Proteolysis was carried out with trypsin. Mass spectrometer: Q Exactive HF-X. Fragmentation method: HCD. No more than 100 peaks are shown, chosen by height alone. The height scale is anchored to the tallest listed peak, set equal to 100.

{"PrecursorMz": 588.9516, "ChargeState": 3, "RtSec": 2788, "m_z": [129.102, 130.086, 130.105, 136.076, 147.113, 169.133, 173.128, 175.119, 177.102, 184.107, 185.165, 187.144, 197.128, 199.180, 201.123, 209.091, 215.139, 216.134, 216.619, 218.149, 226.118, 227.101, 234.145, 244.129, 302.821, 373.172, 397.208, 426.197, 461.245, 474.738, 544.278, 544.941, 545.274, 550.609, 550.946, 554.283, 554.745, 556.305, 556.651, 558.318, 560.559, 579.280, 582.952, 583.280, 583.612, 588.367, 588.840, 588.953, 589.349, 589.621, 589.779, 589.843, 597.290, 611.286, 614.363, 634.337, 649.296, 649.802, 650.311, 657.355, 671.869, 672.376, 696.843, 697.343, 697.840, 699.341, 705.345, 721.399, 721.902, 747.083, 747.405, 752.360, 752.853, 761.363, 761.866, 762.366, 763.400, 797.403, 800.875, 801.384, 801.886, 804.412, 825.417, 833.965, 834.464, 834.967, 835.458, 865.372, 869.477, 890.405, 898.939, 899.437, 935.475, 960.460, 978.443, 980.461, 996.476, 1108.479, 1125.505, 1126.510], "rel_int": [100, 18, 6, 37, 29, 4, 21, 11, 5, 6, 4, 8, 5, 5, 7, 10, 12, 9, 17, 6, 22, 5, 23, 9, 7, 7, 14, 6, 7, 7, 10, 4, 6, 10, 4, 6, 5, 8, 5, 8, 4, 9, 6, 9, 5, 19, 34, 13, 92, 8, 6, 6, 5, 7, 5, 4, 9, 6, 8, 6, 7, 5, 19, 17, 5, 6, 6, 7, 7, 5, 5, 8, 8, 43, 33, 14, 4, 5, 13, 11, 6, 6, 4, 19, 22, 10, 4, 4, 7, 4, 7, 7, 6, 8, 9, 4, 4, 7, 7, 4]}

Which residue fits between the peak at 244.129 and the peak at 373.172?
The spacing comes out at 129.043. That corresponds to glutamate (E), residue mass 129.043.

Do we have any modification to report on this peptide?
None.

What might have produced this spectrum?
1. DKETSRDEFIFYSK | 0.99

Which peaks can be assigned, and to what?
[(129.102, "y1-H2O"), (130.086, "y1-NH3"), (130.105, "y1-H2O isotope"), (136.076, "imm. Y"), (147.113, "y1"), (216.134, "a2"), (226.118, "b2-H2O"), (227.101, "b2-NH3"), (234.145, "y2"), (244.129, "b2"), (373.172, "b3"), (397.208, "y3"), (544.278, "y4"), (550.609, "y13^3"), (550.946, "y13^3 isotope"), (554.745, "b9^2"), (582.952, "precursor-H2O^3"), (583.280, "precursor-NH3^3"), (583.612, "precursor-NH3^3 isotope"), (588.953, "precursor^3"), (611.286, "b10^2"), (657.355, "y5"), (696.843, "y11^2"), (697.343, "y11^2 isotope"), (697.840, "y11^2 2nd isotope"), (699.341, "b6-H2O"), (752.360, "y12-H2O^2"), (752.853, "y12-NH3^2"), (761.363, "y12^2"), (761.866, "y12^2 isotope"), (762.366, "y12^2 2nd isotope"), (800.875, "b13-H2O^2"), (825.417, "y13^2"), (1108.479, "b9")]